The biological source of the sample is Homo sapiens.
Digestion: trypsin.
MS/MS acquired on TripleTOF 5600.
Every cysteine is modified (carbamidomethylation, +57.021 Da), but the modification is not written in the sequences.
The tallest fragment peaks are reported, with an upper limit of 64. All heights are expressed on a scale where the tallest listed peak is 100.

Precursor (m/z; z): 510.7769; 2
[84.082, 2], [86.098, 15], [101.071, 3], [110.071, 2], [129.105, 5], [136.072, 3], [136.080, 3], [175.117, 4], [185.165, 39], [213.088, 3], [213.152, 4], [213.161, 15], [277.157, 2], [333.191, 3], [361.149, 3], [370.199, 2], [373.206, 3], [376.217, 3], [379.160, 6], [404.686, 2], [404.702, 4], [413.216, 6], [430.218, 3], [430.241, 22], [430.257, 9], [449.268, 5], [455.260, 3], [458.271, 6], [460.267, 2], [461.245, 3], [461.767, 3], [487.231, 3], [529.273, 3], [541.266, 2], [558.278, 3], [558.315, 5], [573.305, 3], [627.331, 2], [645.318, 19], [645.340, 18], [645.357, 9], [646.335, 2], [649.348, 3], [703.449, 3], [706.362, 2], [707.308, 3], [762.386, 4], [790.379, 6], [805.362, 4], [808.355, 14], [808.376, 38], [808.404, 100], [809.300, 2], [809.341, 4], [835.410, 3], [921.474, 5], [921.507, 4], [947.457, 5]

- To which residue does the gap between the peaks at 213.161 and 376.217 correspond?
  For a gap of 163.056, the match is tyrosine (Y), with residue mass 163.063.

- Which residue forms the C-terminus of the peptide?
  It is arginine (R).

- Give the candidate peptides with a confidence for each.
  VIYSQPSAR
Confidence: 99%

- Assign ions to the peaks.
  175.117	y1 +R
333.191	y3 +SA
430.241	y4 +P
645.340	y6 +SQ
808.404	y7 +Y
404.702	y7++
921.474	y8 +I
461.245	y8++
213.161	b2 +VI
376.217	b3 +Y
413.216	y4-NH3
541.266	y5-NH3
627.331	y6-H2O
790.379	y7-H2O
573.305	b5-H2O
185.165	a2
277.157	int IY
361.149	int YSQ-H2O
379.160	int YSQ
86.098	L/I immonium
101.071	Q immonium

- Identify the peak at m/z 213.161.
  m/z 213.161 is labelled b2, which refers to the first 2 residues (VI), charge 1+.

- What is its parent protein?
  Junctional adhesion molecule A (F11R, Q9Y624), residues 278 to 286.